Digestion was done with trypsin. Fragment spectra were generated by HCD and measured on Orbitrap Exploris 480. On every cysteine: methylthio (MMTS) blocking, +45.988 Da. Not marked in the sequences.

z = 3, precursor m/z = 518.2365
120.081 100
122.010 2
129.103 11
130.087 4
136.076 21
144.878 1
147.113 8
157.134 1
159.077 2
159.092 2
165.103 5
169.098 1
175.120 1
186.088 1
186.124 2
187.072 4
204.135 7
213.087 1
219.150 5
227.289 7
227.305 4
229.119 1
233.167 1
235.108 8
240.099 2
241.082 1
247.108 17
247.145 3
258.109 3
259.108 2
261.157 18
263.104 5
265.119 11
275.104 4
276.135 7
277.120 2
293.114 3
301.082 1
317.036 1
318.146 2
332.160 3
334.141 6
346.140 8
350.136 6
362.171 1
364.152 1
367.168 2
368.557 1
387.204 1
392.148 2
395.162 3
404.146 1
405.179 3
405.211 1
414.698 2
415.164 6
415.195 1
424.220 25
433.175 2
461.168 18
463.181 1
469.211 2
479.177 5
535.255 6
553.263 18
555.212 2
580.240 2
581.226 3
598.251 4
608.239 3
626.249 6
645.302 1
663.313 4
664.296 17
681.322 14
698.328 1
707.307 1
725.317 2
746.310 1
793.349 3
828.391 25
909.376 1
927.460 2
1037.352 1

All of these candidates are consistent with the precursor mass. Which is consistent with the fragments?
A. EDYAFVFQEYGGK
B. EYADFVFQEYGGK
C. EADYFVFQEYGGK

Option B. Matching b and y ions: 12 for A, 14 for B and 12 for C.

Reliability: 99%
Fragment ions:
mz,ion
120.08,F immonium
424.22,y4
828.39,y7
136.08,Y immonium
261.16,y3
461.17,b4-H2O
553.26,y5
664.30,y6-NH3
681.32,y6
129.10,y1-H2O
265.12,a2
346.14,b3-H2O
147.11,y1
235.11,int(YA)
204.14,y2
276.14,int(FQ)
334.14,int(ADF)
535.26,y5-H2O
350.14,int(YAD)
626.25,b5
263.10,int(DF)
479.18,b4
219.15,int(FV-CO)
130.09,y1-NH3
275.10,b2-H2O
187.07,int(AD)
598.25,a5
663.31,y6-H2O
293.11,b2
405.18,int(FQE)
608.24,b5-H2O
332.16,y6-H2O^2+
258.11,int(QE)
247.15,int(FV)
186.12,y2-H2O
414.70,y7^2+
927.46,y8
725.32,b6
240.10,int(QE-H2O)
159.08,int(AD-CO)
364.15,b3
362.17,int(DFV)
707.31,b6-H2O